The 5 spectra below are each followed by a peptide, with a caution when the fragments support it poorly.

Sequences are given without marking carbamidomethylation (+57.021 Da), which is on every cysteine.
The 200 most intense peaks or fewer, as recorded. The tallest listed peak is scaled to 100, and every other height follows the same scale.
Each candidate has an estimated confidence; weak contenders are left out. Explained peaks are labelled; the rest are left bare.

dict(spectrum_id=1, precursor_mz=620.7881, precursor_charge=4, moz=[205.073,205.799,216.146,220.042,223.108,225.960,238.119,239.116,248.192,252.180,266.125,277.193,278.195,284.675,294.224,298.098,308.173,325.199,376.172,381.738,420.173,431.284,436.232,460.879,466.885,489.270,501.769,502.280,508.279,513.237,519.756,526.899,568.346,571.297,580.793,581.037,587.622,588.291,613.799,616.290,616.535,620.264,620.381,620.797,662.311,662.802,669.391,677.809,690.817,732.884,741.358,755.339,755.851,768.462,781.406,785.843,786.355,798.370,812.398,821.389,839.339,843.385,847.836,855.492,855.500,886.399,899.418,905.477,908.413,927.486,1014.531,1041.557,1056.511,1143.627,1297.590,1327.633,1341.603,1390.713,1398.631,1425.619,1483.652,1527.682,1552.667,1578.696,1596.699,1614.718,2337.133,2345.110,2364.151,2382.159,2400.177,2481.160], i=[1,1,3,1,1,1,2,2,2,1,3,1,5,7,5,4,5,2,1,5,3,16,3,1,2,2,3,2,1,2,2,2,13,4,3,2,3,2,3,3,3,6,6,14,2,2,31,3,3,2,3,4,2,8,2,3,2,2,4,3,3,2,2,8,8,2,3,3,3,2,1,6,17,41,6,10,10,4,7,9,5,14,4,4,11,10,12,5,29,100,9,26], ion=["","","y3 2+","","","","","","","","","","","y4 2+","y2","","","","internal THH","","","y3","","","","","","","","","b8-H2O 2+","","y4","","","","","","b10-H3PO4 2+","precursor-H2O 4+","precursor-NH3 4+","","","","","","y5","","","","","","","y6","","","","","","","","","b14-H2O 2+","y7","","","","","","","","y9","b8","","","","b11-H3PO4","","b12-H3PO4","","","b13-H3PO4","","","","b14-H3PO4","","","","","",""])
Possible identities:
1) ER(+6)R(+6)EEQTDTS(ph)DGESVTHHIR(+6)	50%
2) ER(+6)R(+6)EEQT(ph)DTSDGESVTHHIR(+6)	25%
3) ER(+6)R(+6)EEQTDT(ph)SDGESVTHHIR(+6)	20%
The fragments leave the site open.

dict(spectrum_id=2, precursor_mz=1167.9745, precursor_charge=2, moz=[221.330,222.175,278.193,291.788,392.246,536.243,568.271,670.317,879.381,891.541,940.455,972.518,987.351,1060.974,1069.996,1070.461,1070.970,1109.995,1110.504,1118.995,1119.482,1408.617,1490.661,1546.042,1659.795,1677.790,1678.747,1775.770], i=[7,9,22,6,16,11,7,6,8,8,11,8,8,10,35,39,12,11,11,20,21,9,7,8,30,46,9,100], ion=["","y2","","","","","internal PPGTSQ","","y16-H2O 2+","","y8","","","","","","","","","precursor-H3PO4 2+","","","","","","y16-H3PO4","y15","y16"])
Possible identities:
1) EDGEEPPGTSQTS(ph)PEEFTDAK(+4)	45%
2) EDGEEPPGTSQT(ph)SPEEFTDAK(+4)	5%
The fragments leave the site open.

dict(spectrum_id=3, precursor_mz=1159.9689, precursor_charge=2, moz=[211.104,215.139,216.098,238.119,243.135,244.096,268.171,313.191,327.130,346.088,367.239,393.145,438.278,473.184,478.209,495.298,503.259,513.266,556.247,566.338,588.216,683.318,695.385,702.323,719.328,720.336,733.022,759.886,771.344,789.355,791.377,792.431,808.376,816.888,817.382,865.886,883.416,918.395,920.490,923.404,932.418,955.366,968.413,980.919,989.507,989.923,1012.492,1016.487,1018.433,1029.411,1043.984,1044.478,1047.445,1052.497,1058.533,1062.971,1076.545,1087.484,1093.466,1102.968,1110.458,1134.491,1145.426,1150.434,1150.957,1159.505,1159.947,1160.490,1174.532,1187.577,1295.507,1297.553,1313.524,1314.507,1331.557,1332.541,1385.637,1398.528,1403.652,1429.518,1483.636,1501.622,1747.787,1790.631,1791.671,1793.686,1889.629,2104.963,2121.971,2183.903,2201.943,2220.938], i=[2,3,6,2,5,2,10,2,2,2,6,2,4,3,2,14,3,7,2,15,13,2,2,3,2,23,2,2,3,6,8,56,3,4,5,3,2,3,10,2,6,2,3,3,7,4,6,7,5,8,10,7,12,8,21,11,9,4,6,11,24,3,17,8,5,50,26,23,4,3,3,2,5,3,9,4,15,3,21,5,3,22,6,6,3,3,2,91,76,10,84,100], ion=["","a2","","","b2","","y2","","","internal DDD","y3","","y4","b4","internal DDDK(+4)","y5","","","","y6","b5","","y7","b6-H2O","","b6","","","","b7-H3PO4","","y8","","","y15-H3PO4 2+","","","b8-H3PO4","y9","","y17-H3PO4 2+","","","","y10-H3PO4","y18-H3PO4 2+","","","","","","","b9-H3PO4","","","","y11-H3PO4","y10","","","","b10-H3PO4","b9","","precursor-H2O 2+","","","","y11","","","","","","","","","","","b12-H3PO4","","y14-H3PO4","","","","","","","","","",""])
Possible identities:
1) LEDDDK(+4)S(ph)EESS(ph)QPEAGAVSR(+6)	98%
Mods: a SILAC label on K6, phosphorylation on S7, phosphorylation on S11 and a heavy SILAC label on R20; Chemical formula: C79[13C]6H135[2H]4N25O46P2; Intensity explained: 27%; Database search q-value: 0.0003

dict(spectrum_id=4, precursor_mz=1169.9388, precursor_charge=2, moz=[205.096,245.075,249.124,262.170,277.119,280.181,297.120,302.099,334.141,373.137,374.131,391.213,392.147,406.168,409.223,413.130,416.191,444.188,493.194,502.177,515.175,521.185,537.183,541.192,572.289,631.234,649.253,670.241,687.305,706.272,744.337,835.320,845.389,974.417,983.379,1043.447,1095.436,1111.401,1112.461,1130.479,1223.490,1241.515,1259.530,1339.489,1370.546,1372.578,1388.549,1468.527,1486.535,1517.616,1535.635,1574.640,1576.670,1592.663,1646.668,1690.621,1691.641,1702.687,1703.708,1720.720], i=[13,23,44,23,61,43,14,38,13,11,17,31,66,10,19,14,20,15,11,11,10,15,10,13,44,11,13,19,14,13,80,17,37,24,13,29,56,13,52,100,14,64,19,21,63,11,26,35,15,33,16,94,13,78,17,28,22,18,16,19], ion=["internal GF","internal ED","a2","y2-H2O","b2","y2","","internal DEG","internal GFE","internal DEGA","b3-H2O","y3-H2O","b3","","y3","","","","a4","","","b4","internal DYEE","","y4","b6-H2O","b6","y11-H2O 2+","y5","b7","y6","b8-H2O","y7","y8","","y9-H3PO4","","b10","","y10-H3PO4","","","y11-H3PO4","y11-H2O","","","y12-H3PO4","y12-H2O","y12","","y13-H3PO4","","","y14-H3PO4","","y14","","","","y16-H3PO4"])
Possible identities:
1) FEDEGAGFEESS(ph)ETGDYEEK(+4)	90%
2) FEDEGAGFEES(ph)SETGDYEEK(+4)	10%
The fragments leave the site open.
Mods: phosphorylation on S12 and a SILAC label on K20; Chemical formula: C95H128[2H]4N21O46P; Intensity explained: 65%

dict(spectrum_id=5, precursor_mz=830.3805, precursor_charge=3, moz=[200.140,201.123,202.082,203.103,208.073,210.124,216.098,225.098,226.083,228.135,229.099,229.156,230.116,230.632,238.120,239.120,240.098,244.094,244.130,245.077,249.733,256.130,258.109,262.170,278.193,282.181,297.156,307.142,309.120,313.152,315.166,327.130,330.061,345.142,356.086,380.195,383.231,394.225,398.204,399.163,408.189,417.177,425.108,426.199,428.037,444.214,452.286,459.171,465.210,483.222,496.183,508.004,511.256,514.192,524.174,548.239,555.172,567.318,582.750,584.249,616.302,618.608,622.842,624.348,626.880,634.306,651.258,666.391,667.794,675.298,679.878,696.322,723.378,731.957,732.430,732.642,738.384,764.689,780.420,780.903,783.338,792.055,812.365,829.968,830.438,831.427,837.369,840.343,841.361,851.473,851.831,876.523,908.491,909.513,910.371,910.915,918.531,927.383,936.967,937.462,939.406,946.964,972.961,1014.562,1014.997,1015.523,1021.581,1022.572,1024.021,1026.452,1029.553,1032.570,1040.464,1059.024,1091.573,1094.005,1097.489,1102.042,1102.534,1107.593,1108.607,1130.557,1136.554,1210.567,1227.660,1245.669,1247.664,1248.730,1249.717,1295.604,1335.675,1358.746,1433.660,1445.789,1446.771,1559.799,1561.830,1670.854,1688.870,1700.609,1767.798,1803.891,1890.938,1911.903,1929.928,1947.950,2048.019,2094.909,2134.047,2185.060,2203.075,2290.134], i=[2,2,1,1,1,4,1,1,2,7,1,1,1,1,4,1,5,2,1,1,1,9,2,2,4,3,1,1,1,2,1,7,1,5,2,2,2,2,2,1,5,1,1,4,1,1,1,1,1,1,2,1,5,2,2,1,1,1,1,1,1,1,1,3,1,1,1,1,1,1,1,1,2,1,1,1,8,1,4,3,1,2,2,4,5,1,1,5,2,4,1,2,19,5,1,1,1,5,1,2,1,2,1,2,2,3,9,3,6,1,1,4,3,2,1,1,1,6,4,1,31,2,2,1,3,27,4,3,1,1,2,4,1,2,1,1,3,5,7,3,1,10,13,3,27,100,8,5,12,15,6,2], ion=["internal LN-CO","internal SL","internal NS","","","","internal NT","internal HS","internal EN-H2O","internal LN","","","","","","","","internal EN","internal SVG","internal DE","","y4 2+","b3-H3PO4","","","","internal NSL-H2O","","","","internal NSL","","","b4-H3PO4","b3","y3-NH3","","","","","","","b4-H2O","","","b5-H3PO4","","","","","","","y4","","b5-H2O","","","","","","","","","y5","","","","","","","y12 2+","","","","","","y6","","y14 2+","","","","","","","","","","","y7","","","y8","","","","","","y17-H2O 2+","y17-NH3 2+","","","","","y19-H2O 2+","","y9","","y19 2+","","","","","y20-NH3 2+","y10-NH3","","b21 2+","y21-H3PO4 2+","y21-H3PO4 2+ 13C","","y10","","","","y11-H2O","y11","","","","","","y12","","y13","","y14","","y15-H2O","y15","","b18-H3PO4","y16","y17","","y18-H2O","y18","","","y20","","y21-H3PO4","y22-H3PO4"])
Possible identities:
1) TSS(ph)SVGSDENSLHSLGLNLNTDR(+6)	75%
2) TS(ph)SSVGSDENSLHSLGLNLNTDR(+6)	10%
3) T(ph)SSSVGSDENSLHSLGLNLNTDR(+6)	5%
The fragments leave the site open.

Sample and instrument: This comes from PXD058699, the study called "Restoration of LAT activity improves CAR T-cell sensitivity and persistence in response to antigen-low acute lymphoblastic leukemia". The sample analysed here came from Homo sapiens. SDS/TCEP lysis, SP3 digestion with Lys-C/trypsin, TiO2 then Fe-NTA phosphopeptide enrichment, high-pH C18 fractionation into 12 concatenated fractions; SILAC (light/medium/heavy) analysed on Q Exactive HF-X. Digestion enzyme: trypsin. These spectra were measured on Q Exactive HF-X. Charge deconvolution was applied to those fragments whose charge was readable.